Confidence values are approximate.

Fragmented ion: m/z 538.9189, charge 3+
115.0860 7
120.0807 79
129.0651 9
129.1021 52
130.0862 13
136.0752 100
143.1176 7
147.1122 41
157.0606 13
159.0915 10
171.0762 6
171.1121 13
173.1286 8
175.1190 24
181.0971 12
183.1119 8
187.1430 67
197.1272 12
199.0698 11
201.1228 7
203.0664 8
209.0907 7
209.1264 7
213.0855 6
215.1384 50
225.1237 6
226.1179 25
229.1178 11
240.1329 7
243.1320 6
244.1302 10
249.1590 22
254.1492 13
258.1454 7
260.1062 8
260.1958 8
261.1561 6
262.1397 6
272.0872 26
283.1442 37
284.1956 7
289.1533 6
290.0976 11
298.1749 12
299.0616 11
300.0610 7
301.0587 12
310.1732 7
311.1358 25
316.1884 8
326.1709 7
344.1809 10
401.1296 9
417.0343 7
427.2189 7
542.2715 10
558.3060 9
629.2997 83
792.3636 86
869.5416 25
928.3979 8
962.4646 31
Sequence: IGSFGPQEDEFFNK
Confidence in the match: fairly confident, 90%
Competing matches: nothing close
Mass error: -0.8 ppm; Matched intensity: 21%; Bonds covered: 5 of 13; Species: Saccharomyces cerevisiae
Assignments: 120.0807 = imm F, 129.1021 = y1-H2O, 130.0862 = y1-NH3, 143.1176 = a2, 147.1122 = y1, 171.1121 = b2, 240.1329 = b3-H2O, 244.1302 = y2-NH3, 258.1454 = b3, 261.1561 = y2, 928.3979 = y7

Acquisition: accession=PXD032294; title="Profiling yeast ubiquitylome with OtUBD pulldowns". The sample was prepared from Saccharomyces cerevisiae. Sample conditions: material: whole cell lysate, affinity pulldown eluate; medium: YPD; time: mid-exponential phase. Protease for the digest: trypsin. Tandem mass spectra were obtained on Q Exactive.